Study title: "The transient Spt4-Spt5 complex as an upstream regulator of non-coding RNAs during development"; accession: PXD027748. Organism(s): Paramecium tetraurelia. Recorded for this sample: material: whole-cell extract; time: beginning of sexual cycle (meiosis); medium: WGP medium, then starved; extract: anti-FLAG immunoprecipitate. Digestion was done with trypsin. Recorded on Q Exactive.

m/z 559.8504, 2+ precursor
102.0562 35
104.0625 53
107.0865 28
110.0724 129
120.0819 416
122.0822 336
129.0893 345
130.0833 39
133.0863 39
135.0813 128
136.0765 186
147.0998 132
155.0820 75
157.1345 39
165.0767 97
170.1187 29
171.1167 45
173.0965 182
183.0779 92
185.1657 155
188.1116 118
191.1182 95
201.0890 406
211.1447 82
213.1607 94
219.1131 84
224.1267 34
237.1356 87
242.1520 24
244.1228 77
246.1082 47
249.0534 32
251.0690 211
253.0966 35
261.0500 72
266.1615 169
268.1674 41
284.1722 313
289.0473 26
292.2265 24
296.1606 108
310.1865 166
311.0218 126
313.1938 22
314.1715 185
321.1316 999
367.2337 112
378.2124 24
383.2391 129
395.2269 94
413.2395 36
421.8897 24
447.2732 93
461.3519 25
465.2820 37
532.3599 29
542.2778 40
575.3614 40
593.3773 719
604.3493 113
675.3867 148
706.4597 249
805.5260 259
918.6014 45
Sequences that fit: {"EAIVLPIVHK": "near certain"}
PTMs: none
Chemical formula: C53H91N13O13
Monoisotopic mass: 1117.6859 Da
Intensity explained: 36%
Neutral mass: 1117.686 Da
Marked peaks: 102.0562 (a1); 110.0724 (H immonium); 183.0779 (b2-H2O); 201.0890 (b2); 266.1615 (y2-H2O); 284.1722 (y2); 296.1606 (b3-H2O); 314.1715 (b3); 383.2391 (y3); 395.2269 (b4-H2O); 413.2395 (b4); 447.2732 (int. PIVH); 593.3773 (y5); 706.4597 (y6); 805.5260 (y7); 918.6014 (y8)